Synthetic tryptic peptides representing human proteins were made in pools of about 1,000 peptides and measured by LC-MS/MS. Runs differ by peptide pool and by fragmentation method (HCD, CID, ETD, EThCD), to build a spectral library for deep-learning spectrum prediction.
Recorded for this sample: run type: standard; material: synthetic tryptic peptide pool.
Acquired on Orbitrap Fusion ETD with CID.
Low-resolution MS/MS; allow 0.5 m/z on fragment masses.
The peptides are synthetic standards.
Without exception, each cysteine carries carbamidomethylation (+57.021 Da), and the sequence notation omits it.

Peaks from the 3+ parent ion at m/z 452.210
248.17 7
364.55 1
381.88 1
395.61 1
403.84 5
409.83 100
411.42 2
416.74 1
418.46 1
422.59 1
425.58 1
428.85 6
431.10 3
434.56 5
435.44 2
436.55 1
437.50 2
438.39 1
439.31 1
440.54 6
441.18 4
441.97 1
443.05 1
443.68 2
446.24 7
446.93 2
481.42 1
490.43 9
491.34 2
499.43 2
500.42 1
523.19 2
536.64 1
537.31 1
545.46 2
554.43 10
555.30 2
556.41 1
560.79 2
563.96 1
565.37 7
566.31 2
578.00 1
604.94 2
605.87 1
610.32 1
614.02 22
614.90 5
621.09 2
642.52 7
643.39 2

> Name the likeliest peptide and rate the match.
AGPGSEKYSDDTK
Reliability: very strong

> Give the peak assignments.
{"y(2)": 248.17, "y(11)++": 614.02, "y(11)+++": 409.83, "y(12)++": 642.52, "b(6)": 499.43, "b(11)++": 554.43}

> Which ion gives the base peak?
The ion y(11)+++ accounts for m/z 409.83: the last 11 residues (PGSEKYSDDTK), charge 3+.